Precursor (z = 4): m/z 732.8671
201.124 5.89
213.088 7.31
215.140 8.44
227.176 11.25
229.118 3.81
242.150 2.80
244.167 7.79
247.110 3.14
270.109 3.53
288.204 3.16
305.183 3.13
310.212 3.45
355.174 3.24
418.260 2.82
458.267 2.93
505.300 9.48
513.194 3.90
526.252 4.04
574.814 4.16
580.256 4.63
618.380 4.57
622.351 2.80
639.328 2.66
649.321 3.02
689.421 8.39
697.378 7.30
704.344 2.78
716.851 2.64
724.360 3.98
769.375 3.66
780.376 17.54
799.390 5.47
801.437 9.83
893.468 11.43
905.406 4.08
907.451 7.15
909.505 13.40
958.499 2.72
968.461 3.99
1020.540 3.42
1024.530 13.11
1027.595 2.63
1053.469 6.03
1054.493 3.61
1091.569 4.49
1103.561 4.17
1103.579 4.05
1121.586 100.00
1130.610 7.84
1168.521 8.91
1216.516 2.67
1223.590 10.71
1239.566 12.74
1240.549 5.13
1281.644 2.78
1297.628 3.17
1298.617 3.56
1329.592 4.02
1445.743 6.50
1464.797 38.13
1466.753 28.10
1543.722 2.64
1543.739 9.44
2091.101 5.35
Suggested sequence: LTIDDVKPGDAGDYTFVPDGYALSISAK 90%
Calculated mass: 2927.4440 Da; Precursor mass error: -1.6 ppm; Cleavages seen: 9 of 27; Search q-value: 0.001; Taxon: Danio rerio; Observed mass: 2927.439 Da
Fragment assignments: y2-NH3 (201.12) | b2 (215.14) | int. PGD (270.11) | y3 (305.18) | b3-H2O (310.21) | y5 (505.30) | int. PGDAGD (513.19) | y6 (618.38) | b13++ (649.32) | y7 (689.42) | y9 (909.51) | y10 (1024.53) | y11-H2O (1103.58) | y11 (1121.59) | b13 (1297.63) | b15-H2O (1543.72)

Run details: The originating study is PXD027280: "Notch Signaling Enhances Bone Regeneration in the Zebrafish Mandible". The sample was sourced from Danio rerio. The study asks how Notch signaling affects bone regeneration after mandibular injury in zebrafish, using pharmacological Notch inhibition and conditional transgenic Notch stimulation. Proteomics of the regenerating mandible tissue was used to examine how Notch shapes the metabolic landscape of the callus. Protease: trypsin. Note that the instrument was Q Exactive HF. Peaks come from MaxQuant's processed lists, in which most multiply charged fragments are given as 1+.